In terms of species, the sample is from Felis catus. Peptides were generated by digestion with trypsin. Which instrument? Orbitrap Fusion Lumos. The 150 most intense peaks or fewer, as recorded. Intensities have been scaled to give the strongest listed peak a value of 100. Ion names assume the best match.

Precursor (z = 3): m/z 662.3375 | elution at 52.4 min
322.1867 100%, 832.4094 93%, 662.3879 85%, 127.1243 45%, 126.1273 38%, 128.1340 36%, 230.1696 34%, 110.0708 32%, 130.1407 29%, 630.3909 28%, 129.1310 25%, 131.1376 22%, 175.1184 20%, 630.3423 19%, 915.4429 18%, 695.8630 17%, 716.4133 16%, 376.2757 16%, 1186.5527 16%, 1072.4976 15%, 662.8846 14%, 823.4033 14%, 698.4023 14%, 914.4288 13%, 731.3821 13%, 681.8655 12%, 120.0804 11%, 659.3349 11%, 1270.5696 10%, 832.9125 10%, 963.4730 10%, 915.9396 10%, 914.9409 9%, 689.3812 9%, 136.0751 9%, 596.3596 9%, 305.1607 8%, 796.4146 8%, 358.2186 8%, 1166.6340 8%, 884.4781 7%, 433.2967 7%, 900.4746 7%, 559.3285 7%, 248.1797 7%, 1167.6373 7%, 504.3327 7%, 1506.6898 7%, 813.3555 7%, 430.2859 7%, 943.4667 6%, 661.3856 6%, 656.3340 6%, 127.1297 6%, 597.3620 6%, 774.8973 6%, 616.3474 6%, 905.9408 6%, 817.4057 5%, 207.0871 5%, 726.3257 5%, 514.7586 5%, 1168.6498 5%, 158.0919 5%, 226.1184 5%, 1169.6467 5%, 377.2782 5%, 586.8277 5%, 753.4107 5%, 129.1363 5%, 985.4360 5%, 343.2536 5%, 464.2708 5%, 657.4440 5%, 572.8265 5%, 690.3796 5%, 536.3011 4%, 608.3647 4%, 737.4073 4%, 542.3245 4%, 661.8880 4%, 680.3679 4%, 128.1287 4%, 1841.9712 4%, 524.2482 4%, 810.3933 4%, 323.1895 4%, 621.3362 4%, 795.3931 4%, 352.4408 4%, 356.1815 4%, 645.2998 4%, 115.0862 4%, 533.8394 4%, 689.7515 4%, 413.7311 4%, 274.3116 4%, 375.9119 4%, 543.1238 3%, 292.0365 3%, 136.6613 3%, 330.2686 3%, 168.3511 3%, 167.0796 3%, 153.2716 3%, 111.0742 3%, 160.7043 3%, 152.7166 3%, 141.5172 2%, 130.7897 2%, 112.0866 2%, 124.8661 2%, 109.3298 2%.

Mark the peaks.
y1 175.12; y2 322.19; y4 524.25; y6 726.33; y7 813.36; y9 985.44; y12 1270.57; b2 430.29; b3 559.33; b4(2+) 358.22; b8(2+) 536.30; b9(2+) 586.83; b10(2+) 630.34; b11(2+) 695.86; b12(2+) 731.38; b13(2+) 774.90; b14(2+) 832.41; b15(2+) 905.94; y1-NH3 158.09; y2-NH3 305.16; b4-NH3 698.40; b10-H2O(2+) 621.34; b14-H2O(2+) 823.40; parent-H2O(3+) 656.33; immonium R-NH3 112.09; immonium F 120.08; intact tag 230.17; tag reporter 126.13; tag reporter 127.12; tag reporter 127.13; tag reporter 128.13; tag reporter 128.13; tag reporter 129.13; tag reporter 129.14; tag reporter 130.14; tag reporter 131.14; y2 isotope 323.19; b14(2+) isotope 832.91

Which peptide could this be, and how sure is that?
(+229.16)-SLERPTSATSMASDFR
Confidence: 0.99
Competing matches: none

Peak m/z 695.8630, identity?
m/z 695.8630 is identified as b11(2+), representing the first 11 residues (SLERPTSATSM), charge 2+.

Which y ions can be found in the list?
y1, y2, y4, y6, y7, y9 and y12.

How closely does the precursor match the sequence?
Against the calculated m/z of 662.3368, the error is +1.0 ppm.